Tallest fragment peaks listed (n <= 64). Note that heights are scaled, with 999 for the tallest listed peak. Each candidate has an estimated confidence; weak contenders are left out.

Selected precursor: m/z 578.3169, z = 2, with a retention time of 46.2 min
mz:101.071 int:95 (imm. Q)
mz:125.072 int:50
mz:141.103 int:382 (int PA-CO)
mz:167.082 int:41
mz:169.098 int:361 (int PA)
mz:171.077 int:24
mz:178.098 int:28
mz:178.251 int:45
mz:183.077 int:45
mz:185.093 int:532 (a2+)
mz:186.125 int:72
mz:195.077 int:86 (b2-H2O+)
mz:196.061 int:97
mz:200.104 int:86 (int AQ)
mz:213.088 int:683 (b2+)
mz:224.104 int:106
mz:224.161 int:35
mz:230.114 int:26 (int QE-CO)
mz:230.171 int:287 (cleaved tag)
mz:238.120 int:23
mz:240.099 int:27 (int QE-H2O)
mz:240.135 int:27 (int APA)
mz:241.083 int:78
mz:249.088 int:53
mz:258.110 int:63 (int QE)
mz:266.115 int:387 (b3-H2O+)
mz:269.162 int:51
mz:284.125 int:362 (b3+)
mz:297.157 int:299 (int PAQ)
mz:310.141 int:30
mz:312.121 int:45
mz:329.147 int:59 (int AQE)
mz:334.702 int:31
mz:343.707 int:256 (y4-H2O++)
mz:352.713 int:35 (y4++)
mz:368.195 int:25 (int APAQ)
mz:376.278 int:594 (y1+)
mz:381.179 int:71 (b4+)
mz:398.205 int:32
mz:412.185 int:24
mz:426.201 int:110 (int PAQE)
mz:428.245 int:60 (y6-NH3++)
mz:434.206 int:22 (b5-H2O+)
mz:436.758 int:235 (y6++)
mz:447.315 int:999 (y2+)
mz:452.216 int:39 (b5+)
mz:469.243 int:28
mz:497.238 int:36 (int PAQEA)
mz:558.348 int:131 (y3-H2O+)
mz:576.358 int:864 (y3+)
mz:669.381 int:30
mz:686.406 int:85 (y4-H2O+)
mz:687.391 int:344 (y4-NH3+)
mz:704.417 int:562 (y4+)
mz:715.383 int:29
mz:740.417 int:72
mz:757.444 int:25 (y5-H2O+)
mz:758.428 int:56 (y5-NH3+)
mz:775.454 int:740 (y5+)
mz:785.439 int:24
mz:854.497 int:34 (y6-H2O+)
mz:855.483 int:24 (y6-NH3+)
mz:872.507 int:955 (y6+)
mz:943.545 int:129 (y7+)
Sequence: DPAPAQEAK(tmt), probability 99%
Modifications: a TMT 6/10/11-plex tag on K9
Calculated mass: 1154.6134 Da
Mass error: +5.0 ppm
Share of listed intensity explained: 90%
Bonds covered: 7 of 8
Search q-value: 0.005
From protein: Major membrane immunogen, membrane-anchored lipoprotein (Dhaf_1503, B8FP30)
Location: 35-43
Residues the ladder does not order: D1-P2

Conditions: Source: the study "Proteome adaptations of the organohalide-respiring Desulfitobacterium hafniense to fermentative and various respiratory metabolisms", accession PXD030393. The specimen is from Desulfitobacterium hafniense DCB-2. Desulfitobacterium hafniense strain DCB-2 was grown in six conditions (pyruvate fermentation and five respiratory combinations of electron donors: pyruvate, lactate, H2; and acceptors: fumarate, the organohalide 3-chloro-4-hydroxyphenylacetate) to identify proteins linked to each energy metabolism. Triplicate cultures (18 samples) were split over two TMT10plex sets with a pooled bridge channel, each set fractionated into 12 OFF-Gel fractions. Experimental condition: strain: DCB-2; material: cells; extract: OFF-Gel peptide fraction; fraction: 01. Cleavage enzyme: trypsin. MS2 spectra: HCD, acquired on Orbitrap Fusion Lumos.